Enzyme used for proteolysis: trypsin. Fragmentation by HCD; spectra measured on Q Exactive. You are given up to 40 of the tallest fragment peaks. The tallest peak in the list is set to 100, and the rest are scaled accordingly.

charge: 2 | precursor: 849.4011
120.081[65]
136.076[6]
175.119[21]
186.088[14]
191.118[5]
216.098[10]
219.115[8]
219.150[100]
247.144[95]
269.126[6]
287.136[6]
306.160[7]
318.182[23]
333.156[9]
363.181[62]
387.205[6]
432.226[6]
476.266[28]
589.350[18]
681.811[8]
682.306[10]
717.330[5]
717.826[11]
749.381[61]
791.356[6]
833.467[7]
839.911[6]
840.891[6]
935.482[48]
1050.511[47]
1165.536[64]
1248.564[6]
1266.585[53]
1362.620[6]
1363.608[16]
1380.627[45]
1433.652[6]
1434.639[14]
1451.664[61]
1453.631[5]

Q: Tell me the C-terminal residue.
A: Residue: arginine (R).

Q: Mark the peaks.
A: [(120.081, "imm. F"), (175.119, "y(1)"), (186.088, "int AN"), (191.118, "int FA-CO"), (216.098, "int NT"), (219.115, "int FA"), (219.150, "a(2)"), (247.144, "b(2)"), (269.126, "int ANT-H2O"), (287.136, "int ANT"), (306.160, "y(2)"), (318.182, "b(3)"), (333.156, "int FAN"), (363.181, "y(3)"), (387.205, "int C(+57.02)LL"), (432.226, "b(4)"), (476.266, "y(4)"), (589.350, "y(5)"), (681.811, "y(12)-H2O++"), (682.306, "y(12)-NH3++"), (717.330, "y(13)-H2O++"), (717.826, "y(13)-NH3++"), (749.381, "y(6)"), (791.356, "y(14)-NH3++"), (840.891, "p-NH3++"), (935.482, "y(8)"), (1050.511, "y(9)"), (1165.536, "y(10)"), (1248.564, "y(11)-H2O"), (1266.585, "y(11)"), (1362.620, "y(12)-H2O"), (1363.608, "y(12)-NH3"), (1380.627, "y(12)"), (1433.652, "y(13)-H2O"), (1434.639, "y(13)-NH3"), (1451.664, "y(13)")]

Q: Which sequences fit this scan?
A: VFANTDDSVC(+57.02)LLGMR
Estimated probability: 99%

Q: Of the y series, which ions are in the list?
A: y1, y2, y3, y4, y5, y6, y8, y9, y10, y11, y12 and y13.

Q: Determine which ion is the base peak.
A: The m/z 219.150 peak is a(2), meaning the first 2 residues (VF), charge 1+, minus CO.